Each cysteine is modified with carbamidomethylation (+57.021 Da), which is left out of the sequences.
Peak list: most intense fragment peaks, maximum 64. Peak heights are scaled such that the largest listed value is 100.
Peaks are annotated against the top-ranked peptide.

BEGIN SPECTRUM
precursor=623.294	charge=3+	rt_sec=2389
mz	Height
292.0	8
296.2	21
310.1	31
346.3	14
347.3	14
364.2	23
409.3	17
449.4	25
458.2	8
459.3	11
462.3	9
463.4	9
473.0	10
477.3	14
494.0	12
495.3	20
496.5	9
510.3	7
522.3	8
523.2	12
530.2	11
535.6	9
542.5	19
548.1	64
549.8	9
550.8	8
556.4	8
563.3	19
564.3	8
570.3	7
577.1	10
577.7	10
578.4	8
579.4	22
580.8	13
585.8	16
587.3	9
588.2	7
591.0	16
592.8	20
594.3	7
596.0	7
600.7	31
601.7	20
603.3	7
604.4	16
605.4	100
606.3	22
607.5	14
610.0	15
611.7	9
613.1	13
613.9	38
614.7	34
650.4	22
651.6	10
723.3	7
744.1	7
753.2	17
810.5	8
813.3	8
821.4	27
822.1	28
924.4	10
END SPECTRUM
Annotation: y4 (462.3), y5 +T (563.3), y6 +S (650.4), y7 +C (810.5), y8 +N (924.4), y13^2 (753.2), y14^2 +H (821.4), y14^3 (548.1), b3 +ILH (364.2), b8^2 (473.0), b10^2 +NC (610.0), b3-H2O (346.3), y5 isotope (564.3)
Candidate peptides:
1. ILHADHEQNCSTTSVR (near certain, 99%)
PTMs: only the fixed ones; Chemical formula: C75H122N26O28S; Cleavages seen: 7 of 15; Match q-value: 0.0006; Protein match: Citrate synthase (gltA, Q1D6L0); Position in protein: 228-243; Organism: Myxococcus xanthus; Observed mass: 1866.860 Da; Stretches of unproven order: A4-Q8, T13-R16

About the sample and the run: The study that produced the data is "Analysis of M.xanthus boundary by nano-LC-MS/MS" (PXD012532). Origin (species): Myxococcus xanthus DK 1622. Conditions of this sample: strain: DK1622; material: colony cells from interaction zone; medium: CTT agar (1.5%); pairing: wild type with wild type (non-boundary); genotype: wild type. Digestion: trypsin. The fragmentation method was CID, and the measurements were made on LTQ Orbitrap Velos. Fragments were measured at unit resolution, so match them within 0.5 m/z.